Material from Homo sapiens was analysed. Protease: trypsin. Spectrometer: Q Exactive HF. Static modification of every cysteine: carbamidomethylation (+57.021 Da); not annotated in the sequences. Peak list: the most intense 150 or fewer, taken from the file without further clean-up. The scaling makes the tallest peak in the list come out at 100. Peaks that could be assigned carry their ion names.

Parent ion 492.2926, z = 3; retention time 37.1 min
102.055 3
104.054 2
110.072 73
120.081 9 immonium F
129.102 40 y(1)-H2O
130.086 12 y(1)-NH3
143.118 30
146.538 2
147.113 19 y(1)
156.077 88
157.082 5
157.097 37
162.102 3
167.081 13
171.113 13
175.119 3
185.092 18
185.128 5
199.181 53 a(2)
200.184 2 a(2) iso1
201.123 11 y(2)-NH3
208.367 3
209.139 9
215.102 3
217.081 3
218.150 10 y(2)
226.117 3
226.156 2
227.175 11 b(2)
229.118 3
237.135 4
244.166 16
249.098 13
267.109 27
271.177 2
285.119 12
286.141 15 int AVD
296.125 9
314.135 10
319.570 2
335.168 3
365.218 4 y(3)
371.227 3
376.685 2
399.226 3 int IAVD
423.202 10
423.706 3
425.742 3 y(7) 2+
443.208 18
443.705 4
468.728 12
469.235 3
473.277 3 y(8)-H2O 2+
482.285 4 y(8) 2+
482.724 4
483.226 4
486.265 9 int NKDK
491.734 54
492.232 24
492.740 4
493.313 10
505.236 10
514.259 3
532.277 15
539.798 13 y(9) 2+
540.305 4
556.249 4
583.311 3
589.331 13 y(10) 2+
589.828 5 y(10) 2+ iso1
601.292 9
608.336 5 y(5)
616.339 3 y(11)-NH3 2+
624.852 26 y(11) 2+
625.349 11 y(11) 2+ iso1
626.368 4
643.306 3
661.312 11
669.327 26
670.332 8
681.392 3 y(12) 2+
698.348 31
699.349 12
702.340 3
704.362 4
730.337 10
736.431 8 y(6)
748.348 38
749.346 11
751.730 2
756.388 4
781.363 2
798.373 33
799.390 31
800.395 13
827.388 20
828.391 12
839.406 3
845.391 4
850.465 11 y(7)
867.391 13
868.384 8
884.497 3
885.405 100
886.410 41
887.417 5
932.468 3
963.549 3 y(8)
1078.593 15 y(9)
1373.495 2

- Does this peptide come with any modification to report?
  No.

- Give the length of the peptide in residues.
  It contains 13 residues.

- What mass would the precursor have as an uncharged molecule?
  By the relation M = (m/z − 1.00728) × 3, M is 1473.856 Da.

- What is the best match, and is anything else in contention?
  IIAVDINKDKFAK
Confidence in the match: 99%